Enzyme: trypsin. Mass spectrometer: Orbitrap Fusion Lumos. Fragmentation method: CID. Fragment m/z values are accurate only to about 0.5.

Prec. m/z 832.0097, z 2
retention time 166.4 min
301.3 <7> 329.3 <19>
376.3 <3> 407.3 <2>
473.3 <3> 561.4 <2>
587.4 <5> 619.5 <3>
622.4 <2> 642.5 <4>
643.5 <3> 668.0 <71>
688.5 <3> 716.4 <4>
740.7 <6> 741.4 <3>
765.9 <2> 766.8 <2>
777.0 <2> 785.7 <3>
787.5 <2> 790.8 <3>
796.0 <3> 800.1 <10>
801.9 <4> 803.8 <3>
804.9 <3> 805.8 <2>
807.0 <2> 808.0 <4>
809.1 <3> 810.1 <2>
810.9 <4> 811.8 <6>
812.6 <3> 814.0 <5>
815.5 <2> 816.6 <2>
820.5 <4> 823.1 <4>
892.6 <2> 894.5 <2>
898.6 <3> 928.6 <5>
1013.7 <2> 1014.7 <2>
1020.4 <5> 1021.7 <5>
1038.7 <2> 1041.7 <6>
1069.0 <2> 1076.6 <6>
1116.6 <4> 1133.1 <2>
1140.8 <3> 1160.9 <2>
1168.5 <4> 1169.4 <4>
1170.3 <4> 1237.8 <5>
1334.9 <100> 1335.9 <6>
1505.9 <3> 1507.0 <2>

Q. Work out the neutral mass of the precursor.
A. With 1.00728 as the proton mass, (m/z − 1.00728) × 2 = 1662.005 Da.

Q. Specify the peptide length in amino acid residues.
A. 13 residues in total.

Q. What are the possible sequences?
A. (tmt)-VPPVIVLENQGLR 0.99

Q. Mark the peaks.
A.
473.3  y_4
587.4  y_5
716.4  y_6
928.6  y_8
1041.7  y_9
1140.8  y_10
1237.8  y_11
619.5  y_11++
1334.9  y_12
668.0  y_12++
329.3  b_1
622.4  b_4
1076.6  b_8
816.6  b_6-H2O
301.3  a_1
823.1  prec-H2O++
1335.9  y_12 isotope

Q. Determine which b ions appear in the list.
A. b1, b4 and b8.